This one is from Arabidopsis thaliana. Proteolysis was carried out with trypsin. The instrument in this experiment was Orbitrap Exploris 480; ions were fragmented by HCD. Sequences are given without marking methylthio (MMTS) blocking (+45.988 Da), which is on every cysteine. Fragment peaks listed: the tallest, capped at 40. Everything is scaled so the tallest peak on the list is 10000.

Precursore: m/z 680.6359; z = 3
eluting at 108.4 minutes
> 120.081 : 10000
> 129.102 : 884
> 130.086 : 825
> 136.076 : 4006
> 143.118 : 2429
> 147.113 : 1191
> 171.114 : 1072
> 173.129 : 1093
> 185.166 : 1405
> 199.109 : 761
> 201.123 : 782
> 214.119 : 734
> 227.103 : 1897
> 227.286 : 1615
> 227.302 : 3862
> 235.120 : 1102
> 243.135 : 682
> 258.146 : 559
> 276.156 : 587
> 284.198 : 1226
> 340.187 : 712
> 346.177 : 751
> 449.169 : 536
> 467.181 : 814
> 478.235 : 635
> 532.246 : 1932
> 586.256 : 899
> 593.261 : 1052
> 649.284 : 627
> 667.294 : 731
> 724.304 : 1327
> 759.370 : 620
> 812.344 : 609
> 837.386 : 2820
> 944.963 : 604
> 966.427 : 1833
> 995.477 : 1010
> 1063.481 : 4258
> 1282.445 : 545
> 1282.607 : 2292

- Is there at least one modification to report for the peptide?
  None.

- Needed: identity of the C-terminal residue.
  It is lysine (K).

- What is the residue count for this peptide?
  Residues: 17.

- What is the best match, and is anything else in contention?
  {"VTYTSDYFPELMDMAEK": 0.99}

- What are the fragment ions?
  immonium F 120.081
y1-H2O 129.102
y1-NH3 130.086
immonium Y 136.076
y1 147.113
a2 173.129
int PE-CO 199.109
b2 201.123
int PE 227.103
int EL 243.135
y2-H2O 258.146
y2 276.156
int PEL 340.187
b3-H2O 346.177
int YTSD 467.181
y4 478.235
y9++ 532.246
int PELMD 586.256
y5 593.261
b6-H2O 649.284
b6 667.294
y6 724.304
b7-H2O 812.344
y7 837.386
y8 966.427
y9 1063.481

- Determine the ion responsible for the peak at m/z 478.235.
  m/z: 478.235 | Ion: y4 | Description: the last 4 residues (MAEK), charge 1+

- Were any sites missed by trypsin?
  No site was missed.

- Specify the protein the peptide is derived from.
  Glutamate--tRNA ligase, cytoplasmic (At5g26710, O82462), residues 282 to 298; the same sequence is also encoded elsewhere (other genes: 3).

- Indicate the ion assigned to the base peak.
  Ion: immonium F. m/z: 120.081. Corresponds to the immonium ion of phenylalanine.